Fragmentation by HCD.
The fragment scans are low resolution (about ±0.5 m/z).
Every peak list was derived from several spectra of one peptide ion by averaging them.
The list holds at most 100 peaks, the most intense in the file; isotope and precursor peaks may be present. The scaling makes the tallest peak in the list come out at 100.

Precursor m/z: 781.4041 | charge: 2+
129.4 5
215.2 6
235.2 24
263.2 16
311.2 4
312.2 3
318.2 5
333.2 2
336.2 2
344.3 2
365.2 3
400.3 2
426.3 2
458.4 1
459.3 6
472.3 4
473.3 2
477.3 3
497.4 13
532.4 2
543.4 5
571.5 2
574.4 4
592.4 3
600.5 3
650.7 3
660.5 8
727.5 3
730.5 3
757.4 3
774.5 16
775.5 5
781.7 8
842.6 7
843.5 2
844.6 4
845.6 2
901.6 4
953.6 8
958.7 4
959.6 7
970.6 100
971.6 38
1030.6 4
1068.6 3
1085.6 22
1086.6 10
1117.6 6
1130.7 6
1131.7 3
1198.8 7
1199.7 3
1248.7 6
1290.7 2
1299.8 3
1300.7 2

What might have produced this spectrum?
1. DFTLDPVNYPRPK	near certain

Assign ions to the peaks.
970.6 y(8); 971.6 y(8) isotope; 235.2 a(2); 1085.6 y(9); 263.2 b(2); 774.5 y(6); 497.4 y(4); 1086.6 y(9) isotope; 660.5 y(5); 953.6 y(8)-NH3; 1198.8 y(10); 459.3 b(4)-H2O; 543.4 y(9)^2; 775.5 y(6) isotope; 574.4 b(5)-H2O; 1299.8 y(11); 1199.7 y(10) isotope; 477.3 b(4); 592.4 b(5); 1068.6 y(9)-NH3; 757.4 y(6)-NH3; 400.3 y(3); 336.2 a(3)